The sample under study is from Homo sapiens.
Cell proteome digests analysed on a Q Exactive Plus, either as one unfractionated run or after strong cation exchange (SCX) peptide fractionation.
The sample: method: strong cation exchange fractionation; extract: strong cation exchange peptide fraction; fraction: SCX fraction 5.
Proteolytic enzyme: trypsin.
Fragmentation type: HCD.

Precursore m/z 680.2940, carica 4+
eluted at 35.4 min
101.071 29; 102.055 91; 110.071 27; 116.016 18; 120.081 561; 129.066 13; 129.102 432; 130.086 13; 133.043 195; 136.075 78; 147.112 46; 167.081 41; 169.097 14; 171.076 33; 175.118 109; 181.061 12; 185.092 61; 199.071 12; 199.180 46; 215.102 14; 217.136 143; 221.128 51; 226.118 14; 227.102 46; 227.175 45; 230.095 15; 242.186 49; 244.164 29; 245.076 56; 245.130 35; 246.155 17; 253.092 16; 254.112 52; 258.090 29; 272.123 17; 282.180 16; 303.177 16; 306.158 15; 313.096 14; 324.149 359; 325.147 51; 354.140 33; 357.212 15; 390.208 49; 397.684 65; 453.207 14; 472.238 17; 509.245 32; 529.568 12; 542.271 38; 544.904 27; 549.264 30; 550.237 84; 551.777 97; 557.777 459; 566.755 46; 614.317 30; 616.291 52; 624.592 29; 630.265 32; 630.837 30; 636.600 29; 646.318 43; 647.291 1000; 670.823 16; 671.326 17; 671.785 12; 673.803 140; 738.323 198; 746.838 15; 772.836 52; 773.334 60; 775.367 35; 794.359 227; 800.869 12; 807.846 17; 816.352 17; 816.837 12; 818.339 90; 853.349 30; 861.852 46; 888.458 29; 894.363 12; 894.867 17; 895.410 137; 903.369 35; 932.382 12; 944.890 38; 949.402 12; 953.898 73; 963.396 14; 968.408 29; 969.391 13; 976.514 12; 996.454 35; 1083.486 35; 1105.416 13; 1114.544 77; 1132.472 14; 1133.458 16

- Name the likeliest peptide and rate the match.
  LKDDGRTC[+57.0215]ADVDEC[+57.0215]STTFPC[+57.0215]SQR - confident

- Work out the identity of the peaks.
  imm. Q (101.071) | imm. E (102.055) | imm. F (120.081) | imm. C(cam) (133.043) | y1 (175.118) | int DV (215.102) | int PC[+57.0215]-CO (230.095) | b2 (242.186) | int DE (245.076) | int PC[+57.0215] (258.090) | y2 (303.177) | y5++ (324.149) | b3 (357.212) | y3 (390.208) | y6++ (397.684) | b4 (472.238) | b9++ (509.245) | y4 (550.237) | b10++ (566.755) | b11++ (616.291) | y5-NH3 (630.265) | y5 (647.291) | b12++ (673.803) | b13++ (738.323) | y6 (794.359) | b14++ (818.339) | b15-NH3++ (853.349) | b15++ (861.852) | y7 (895.410) | b16-H2O++ (903.369) | b17-H2O++ (953.898) | y8 (996.454) | y9 (1083.486)

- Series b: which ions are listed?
  b2, b3, b4, b9, b10, b11, b12, b13, b14 and b15.

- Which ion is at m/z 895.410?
  m/z 895.410 is identified as y7, representing the last 7 residues (TFPCSQR), charge 1+.